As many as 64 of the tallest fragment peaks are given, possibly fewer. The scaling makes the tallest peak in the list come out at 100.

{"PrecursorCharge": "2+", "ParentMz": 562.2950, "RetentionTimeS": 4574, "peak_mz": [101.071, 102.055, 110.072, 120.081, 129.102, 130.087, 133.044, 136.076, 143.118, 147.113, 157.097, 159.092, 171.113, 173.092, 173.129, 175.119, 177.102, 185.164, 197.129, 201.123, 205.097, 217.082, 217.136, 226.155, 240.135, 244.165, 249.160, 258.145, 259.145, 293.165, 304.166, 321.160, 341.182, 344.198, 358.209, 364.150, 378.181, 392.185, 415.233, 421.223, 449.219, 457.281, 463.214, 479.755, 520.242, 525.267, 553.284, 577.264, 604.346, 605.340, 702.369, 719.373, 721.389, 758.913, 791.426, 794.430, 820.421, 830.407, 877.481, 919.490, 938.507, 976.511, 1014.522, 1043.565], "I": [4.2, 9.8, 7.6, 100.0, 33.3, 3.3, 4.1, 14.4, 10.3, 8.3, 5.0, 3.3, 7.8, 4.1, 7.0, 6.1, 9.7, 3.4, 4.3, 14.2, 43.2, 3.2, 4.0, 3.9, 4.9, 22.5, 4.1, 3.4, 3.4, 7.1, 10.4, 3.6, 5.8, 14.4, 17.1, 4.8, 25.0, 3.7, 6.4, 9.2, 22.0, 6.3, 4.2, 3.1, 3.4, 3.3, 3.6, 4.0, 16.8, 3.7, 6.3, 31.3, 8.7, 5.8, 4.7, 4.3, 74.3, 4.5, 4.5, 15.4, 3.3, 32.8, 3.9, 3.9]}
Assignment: FGVTDFVNPK [almost certain]
Modified residues: none
Calculated monoisotopic mass: 1122.5710 Da
Intensity explained: 66%
Cleavages seen: 9 of 9
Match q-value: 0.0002
Annotated peaks:
immonium F: 120.081
y1-H2O: 129.102
y1-NH3: 130.087
y1: 147.113
int. GV: 157.097
int. VT-CO: 173.129
a2: 177.102
int. VT: 201.123
b2: 205.097
int. TD: 217.082
y2-H2O: 226.155
int. GVT-H2O: 240.135
y2: 244.165
int. GVT: 258.145
b3: 304.166
y3-NH3: 341.182
y3: 358.209
int. TDF: 364.150
y4: 457.281
y9-H2O^2+: 479.755
b5: 520.242
precursor-H2O^2+: 553.284
y5: 604.346
y6: 719.373
y7: 820.421
y8: 919.490
y9: 976.511

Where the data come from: Metaproteomic survey of 17 fermented foods, each analysed in triplicate, to measure how much microbial protein contributes to the food proteome. This subset holds three tempeh runs. Experimental condition: material: tempeh; extract: SDS lysate, S-Trap tryptic peptides. The sample was digested using trypsin. Fragmentation was carried out by HCD, with Orbitrap Exploris 480 as the instrument.